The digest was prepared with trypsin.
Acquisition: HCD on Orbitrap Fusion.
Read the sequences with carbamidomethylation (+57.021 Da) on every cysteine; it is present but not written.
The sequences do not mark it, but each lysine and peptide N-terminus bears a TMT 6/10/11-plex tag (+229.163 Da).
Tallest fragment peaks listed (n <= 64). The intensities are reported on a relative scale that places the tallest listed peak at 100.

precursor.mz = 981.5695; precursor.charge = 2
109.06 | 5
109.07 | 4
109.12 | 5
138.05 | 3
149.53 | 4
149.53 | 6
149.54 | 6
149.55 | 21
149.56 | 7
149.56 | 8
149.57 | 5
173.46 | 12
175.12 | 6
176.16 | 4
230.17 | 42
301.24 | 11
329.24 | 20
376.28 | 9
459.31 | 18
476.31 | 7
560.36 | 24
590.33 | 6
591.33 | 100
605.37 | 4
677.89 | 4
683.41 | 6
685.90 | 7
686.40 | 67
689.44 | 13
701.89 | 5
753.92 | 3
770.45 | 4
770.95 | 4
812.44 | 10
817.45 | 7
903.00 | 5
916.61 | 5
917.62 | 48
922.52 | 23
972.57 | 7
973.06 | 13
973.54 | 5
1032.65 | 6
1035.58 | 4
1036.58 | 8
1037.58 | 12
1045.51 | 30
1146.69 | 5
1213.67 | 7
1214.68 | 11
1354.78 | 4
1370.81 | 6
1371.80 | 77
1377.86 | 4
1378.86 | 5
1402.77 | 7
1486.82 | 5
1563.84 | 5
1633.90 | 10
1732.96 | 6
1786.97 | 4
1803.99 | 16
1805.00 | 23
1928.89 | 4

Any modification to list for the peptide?
Modifications to report: none.

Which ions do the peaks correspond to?
230.17 = intact tag; 301.24 = a1; 329.24 = b1; 376.28 = y1; 476.31 = b2; 560.36 = y3; 591.33 = b3; 677.89 = y8-NH3²⁺; 686.40 = y8²⁺; 701.89 = b8²⁺; 812.44 = PQNDK internal; 817.45 = y10²⁺; 917.62 = y4; 972.57 = precursor-H2O²⁺; 973.06 = precursor-NH3²⁺; 1032.65 = y5; 1045.51 = b7; 1146.69 = y6; 1354.78 = y8-NH3; 1371.80 = y8; 1402.77 = b8; 1486.82 = y9; 1633.90 = y10

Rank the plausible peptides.
VFDPQNDKPSK, probability 0.99

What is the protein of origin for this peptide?
Actin-related protein 2/3 complex subunit 3 (ARPC3, O15145), residues 148 to 158.